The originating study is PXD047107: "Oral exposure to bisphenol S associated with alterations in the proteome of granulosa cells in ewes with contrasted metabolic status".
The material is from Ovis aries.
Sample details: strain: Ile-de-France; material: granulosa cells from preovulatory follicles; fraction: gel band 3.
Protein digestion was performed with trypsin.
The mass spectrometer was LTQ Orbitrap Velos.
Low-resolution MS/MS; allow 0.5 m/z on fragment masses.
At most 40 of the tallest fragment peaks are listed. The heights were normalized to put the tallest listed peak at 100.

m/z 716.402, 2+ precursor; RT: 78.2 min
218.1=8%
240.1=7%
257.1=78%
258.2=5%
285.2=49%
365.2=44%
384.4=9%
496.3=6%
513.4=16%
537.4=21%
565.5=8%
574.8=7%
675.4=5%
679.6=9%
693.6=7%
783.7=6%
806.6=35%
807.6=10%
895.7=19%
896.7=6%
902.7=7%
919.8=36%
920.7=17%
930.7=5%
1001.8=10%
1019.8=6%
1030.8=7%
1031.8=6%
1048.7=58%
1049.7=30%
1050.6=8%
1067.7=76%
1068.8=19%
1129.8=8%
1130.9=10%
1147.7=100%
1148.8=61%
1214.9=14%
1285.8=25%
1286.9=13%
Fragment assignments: 365.2: y3 +FAK | 537.4: y5 +GD | 693.6: y6 +R | 806.6: y7 +L | 919.8: y8 +I | 1048.7: y9 +E | 1147.7: y10 +V | 574.8: y10^2 | 285.2: b2 +(cam)-NI | 384.4: b3 +V | 513.4: b4 +E | 895.7: b7 +ILR | 1067.7: b9 +GD | 1214.9: b10 +F | 1285.8: b11 +A | 675.4: y6-18 | 902.7: y8-17 | 1030.8: y9-18 | 1129.8: y10-18 | 565.5: y10-18^2 | 496.3: b4-17 | 807.6: y7 13C | 896.7: b7 13C | 920.7: y8 13C | 1031.8: y9-18 13C | 1049.7: y9 13C | 1068.8: b9 13C | 1148.8: y10 13C | 1286.9: b11 13C
Candidate sequences: {"(cam)-NIVEILRGDFAK": "medium"}
Measured neutral mass: 1430.789 Da